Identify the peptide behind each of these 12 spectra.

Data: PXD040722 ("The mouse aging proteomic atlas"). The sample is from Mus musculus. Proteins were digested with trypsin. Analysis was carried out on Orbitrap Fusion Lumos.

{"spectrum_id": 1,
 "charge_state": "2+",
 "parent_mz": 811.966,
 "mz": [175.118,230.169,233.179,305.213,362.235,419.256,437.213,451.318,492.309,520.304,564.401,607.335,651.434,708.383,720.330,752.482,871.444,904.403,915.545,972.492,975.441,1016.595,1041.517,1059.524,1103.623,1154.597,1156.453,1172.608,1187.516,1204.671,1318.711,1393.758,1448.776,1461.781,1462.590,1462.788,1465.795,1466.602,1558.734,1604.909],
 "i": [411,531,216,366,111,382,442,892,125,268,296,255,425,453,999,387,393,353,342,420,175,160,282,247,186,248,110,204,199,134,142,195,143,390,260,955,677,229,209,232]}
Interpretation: (+304.21)-NTSTYTSLK(+304.21), near certain
Formula: C59[13C]14H121N13[15N]4O23
Source protein: Calcium-independent phospholipase A2-gamma (Pnpla8, Q8K1N1)
Neutral mass: 1621.917 Da
Order taken from the database: none
Peak assignments: 451.318 y1+, 708.383 b4+, 651.434 y3+, 972.492 b6+, 871.444 b5+, 752.482 y4+, 419.256 b1+, 305.213 whole tag, 915.545 y5+, 564.401 y2+, 1041.517 b7-H2O+, 520.304 b2+, 607.335 b3+, 1154.597 b8-H2O+, 1059.524 b7+, 1172.608 b8+, 1103.623 y7+, 1016.595 y6+, 1204.671 y8+, 492.309 a2+

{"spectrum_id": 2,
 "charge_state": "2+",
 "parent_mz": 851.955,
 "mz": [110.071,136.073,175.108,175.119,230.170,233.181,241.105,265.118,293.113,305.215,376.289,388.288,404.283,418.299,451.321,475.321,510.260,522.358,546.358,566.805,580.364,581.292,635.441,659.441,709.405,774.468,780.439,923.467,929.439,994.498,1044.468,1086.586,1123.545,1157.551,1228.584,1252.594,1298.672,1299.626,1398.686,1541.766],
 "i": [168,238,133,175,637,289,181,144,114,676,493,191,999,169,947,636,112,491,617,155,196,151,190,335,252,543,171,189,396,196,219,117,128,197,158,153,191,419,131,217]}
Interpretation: [+304.2071]-VAALDC[+45.9877]AEEK[+304.2071], very likely
Source protein: Sulfhydryl oxidase 2 (Qsox2, Q3TMX7)
Neutral mass: 1701.895 Da
Peak assignments: 404.283 b1+, 451.321 y1+, 305.215 whole tag, 475.321 b2+, 546.358 b3+, 774.468 b5+, 376.289 a1+, 1299.626 y9+, 929.439 y5+, 659.441 b4+, 709.405 y3+, 1044.468 y6+, 1157.551 y7+, 580.364 y2+, 994.498 b7+, 923.467 b6+, 780.439 y4+, 1228.584 y8+, 1252.594 b9+, 1123.545 b8+

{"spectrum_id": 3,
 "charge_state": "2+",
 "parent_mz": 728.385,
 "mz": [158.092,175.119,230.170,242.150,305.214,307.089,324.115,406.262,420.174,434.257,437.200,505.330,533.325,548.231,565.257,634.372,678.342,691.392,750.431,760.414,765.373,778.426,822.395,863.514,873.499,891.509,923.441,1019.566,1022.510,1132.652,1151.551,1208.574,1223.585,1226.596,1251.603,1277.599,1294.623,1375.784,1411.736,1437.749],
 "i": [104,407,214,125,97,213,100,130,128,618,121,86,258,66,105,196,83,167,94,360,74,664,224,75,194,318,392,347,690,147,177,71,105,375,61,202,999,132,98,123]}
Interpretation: [+304.2071]-EVTGSIQLC[+45.9877]R, very likely
Source protein: Sarcoplasmic/endoplasmic reticulum calcium ATPase 1 (Atp2a1, Q8R429)
Neutral mass: 1454.755 Da
Peak assignments: 1022.510 y9+, 778.426 b5+, 434.257 b1+, 175.119 y1+, 923.441 y8+, 760.414 b5-H2O+, 1019.566 b7+, 891.509 b6+, 533.325 b2+, 822.395 y7+, 307.089 y2-NH3+, 634.372 b3+, 873.499 b6-H2O+, 691.392 b4+, 1132.652 b8+, 406.262 a1+, 420.174 y3-NH3+, 242.150 internal IQ, 437.200 y3+, 565.257 y4+, 158.092 y1-NH3+, 324.115 y2+, 305.214 whole tag, 750.431 a5+, 505.330 a2+, 678.342 y5+, 863.514 a6+, 765.373 y6+, 548.231 y4-NH3+

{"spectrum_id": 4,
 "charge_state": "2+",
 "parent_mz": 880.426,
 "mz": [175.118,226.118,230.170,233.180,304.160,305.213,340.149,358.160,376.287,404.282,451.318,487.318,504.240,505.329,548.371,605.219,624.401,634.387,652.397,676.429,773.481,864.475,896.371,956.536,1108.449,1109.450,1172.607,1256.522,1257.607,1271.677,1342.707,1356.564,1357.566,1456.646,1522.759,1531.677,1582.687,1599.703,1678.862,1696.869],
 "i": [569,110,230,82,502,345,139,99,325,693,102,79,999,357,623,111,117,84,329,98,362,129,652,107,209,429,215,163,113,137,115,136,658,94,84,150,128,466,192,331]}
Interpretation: (+304.21)-VTFPDNYDAEER, near certain
Formula: C71[13C]7H115N17[15N]2O27
Source protein: Inactive ADP-ribosyltransferase ARH2 (Adprhl1, Q8BGK2)
Neutral mass: 1758.837 Da
Order taken from the database: P4-D5, N6-D8, A9-E10
Peak assignments: 504.240 y4+, 404.282 b1+, 896.371 y7+, 175.118 y1+, 304.160 y2+, 505.329 b2+, 305.213 whole tag, 652.397 b3+, 376.287 a1+, 1108.449 y9+, 1356.564 y11+, 864.475 b5+, 624.401 a3+, 605.219 internal PDNYD, 634.387 b3-H2O+, 487.318 b2-H2O+

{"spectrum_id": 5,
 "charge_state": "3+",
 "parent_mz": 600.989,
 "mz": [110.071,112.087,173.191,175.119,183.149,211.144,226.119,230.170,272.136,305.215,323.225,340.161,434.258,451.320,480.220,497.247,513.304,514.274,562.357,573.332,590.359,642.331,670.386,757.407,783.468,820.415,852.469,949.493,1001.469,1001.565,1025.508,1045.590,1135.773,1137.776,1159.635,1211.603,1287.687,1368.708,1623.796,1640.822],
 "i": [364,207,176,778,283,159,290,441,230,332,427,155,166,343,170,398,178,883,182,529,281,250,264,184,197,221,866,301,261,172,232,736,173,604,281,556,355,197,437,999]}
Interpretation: [+304.2071]-ERPLC[+45.9877]PLQPQNR, very likely
Source protein: Clustered mitochondria protein homolog (Cluh, Q5SW19)
Neutral mass: 1799.945 Da
Peak assignments: 514.274 y4+, 852.469 y7+, 175.119 y1+, 1211.603 y10+, 573.332 b2-NH3+, 497.247 y4-NH3+, 1287.687 b8+, 305.215 whole tag, 949.493 b5+, 226.119 internal QP, 183.149 internal PL-CO, 1159.635 b7+, 590.359 b2+, 670.386 b3-NH3+, 1001.469 y8+, 642.331 y5+, 272.136 y2-NH3+, 112.087 R-NH3 immonium, 783.468 b4-NH3+, 434.258 b1+, 211.144 internal PL, 340.161 internal PQN

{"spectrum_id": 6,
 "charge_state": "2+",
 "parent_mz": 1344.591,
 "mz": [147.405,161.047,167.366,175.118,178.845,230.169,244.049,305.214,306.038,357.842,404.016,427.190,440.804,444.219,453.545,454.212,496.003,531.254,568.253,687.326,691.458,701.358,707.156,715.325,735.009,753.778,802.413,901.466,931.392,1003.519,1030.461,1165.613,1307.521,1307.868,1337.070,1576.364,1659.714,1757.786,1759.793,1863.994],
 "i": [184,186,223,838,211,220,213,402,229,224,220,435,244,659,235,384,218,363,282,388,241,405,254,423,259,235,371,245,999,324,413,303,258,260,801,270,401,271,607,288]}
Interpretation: [+304.2071]-C[+45.9877]NFTDVSEC[+45.9877]QYTVTGLSPGDR, very likely
Source protein: Titin (Ttn, A2ASS6)
Neutral mass: 2687.167 Da
Peak assignments: 931.392 b5+, 175.118 y1+, 444.219 y4+, 427.190 y4-NH3+, 715.325 b3+, 1030.461 b6+, 701.358 y7+, 305.214 whole tag, 687.326 a3+, 454.212 b1+, 802.413 y8+, 531.254 y5+, 568.253 b2+, 1757.786 y16+, 901.466 y9+

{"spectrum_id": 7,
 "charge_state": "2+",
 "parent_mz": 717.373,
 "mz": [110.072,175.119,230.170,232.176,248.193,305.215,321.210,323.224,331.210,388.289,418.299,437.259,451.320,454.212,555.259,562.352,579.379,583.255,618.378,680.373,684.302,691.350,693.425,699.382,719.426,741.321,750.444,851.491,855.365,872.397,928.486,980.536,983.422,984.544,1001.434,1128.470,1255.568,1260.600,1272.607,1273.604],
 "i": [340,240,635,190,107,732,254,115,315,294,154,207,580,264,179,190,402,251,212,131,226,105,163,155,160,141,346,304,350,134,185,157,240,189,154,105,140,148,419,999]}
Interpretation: [+304.2071]-C[+45.9877]ETGNQK[+304.2071], very likely
Source protein: 5'-3' exoribonuclease 1 (Xrn1, P97789)
Neutral mass: 1432.731 Da
Peak assignments: 305.215 whole tag, 451.320 y1+, 579.379 y2+, 855.365 b5+, 750.444 y4+, 851.491 y5+, 454.212 b1+, 583.255 b2+, 983.422 b6+, 684.302 b3+, 562.352 y2-NH3+, 555.259 a2+, 693.425 y3+, 980.536 y6+, 741.321 b4+

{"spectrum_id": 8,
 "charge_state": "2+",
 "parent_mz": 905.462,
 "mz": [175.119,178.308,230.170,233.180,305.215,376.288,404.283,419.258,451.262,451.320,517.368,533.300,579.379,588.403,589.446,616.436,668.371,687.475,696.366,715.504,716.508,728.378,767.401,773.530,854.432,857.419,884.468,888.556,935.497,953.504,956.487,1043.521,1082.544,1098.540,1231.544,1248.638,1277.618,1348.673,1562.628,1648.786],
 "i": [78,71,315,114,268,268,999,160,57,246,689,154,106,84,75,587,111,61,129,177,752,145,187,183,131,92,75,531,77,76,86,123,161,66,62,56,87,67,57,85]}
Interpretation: [+304.2071]-NNYASVEC[+45.9877]GAK[+304.2071], very likely
Source protein: SUN domain-containing ossification factor (Suco, Q8C341)
Neutral mass: 1808.909 Da
Peak assignments: 305.215 whole tag, 451.320 y1+, 767.401 b4+, 1082.544 b7+, 419.258 b1+, 533.300 b2+, 728.378 y4+, 854.432 b5+, 696.366 b3+, 1043.521 y7+, 668.371 a3+, 579.379 y3+, 857.419 y5+, 1277.618 y9+, 956.487 y6+, 935.497 b6-H2O+, 953.504 b6+, 1231.544 b8+

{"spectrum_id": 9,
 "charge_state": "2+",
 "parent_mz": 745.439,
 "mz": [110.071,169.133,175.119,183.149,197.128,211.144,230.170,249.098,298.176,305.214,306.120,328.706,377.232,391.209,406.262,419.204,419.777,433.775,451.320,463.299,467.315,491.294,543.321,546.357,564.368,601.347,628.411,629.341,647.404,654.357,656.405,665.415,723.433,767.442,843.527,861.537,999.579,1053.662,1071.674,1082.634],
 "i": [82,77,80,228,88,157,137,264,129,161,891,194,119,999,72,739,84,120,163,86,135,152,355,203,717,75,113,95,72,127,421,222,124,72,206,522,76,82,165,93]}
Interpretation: (+304.21)-WYLGGSAK(+304.21), very likely
Formula: C58[13C]14H110N12[15N]4O17
Neutral mass: 1488.863 Da
Order taken from the database: G4-A7
Peak assignments: 451.320 y1+, 305.214 whole tag, 491.294 b1+, 654.357 b2+, 723.433 y5+, 463.299 a1+, 999.579 y7+, 767.442 b3+

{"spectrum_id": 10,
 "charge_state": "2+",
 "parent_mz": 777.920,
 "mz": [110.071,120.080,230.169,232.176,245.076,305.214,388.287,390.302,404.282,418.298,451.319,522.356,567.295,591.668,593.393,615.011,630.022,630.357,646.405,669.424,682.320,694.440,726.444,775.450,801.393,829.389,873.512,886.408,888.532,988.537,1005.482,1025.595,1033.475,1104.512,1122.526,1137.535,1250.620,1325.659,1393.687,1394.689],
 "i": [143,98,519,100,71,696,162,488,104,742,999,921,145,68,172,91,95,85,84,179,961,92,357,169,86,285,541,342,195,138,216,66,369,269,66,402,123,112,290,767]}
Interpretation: [+304.2071]-IC[+45.9877]DFGFAK[+304.2071], very likely
Neutral mass: 1553.825 Da
Peak assignments: 451.319 y1+, 682.320 b3+, 522.356 y2+, 418.298 b1+, 305.214 whole tag, 873.512 y5+, 390.302 a1+, 1137.535 y7+, 1033.475 b6+, 726.444 y4+, 886.408 b5+, 829.389 b4+, 1104.512 b7+, 1005.482 a6+, 669.424 y3+, 567.295 b2+, 988.537 y6+, 120.080 F immonium, 801.393 a4+

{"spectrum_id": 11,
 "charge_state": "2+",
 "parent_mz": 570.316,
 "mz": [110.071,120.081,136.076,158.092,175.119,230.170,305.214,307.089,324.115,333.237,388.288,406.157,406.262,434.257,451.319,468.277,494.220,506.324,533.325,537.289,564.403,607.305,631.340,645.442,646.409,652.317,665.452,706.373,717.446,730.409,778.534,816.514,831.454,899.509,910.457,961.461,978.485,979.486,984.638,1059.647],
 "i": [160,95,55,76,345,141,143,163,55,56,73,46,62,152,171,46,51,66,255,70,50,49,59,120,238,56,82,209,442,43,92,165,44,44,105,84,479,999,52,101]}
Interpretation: [+304.2071]-EVIAVC[+45.9877]R, very likely
Source protein: X-ray repair cross-complementing protein 6 (Xrcc6, A0A0R4J187)
Neutral mass: 1138.617 Da
Peak assignments: 717.446 b4+, 175.119 y1+, 533.325 b2+, 646.409 b3+, 706.373 y6+, 816.514 b5+, 307.089 y2-NH3+, 434.257 b1+, 305.214 whole tag, 158.092 y1-NH3+, 406.262 a1+, 324.115 y2+, 494.220 y4+, 607.305 y5+, 406.157 y3-NH3+

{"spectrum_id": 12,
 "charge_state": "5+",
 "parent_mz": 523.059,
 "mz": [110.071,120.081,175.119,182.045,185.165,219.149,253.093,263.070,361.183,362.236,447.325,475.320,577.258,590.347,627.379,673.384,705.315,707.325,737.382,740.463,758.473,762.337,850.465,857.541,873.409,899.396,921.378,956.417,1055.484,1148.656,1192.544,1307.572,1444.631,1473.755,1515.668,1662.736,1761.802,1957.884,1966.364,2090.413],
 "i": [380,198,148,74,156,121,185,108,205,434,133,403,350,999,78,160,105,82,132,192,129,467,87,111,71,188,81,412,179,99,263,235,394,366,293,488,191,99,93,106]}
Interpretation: (+304.21)-GLDM(+15.99)LVFAHDHVGHGQSEGER, near certain
Formula: C105[13C]7H172N32[15N]2O36S
Source protein: Monoglyceride lipase (Mgll, O35678)
Neutral mass: 2610.259 Da
Order taken from the database: S17-E18, G19-E20
Peak assignments: 590.347 b3+, 1662.736 y15+, 762.337 y7+, 362.236 b1+, 956.417 y9+, 475.320 b2+, 1444.631 y13+, 110.071 H immonium, 577.258 y5+, 1515.668 y14+, 1192.544 y11+, 1307.572 y12+, 361.183 y3+, 120.081 F immonium, 1761.802 y16+, 899.396 y8+, 253.093 internal HD, 1055.484 y10+, 673.384 b4-CH4SO+, 175.119 y1+, 447.325 a2+, 737.382 b4+, 263.070 internal DM(+15.99), 705.315 y6+, 850.465 b5+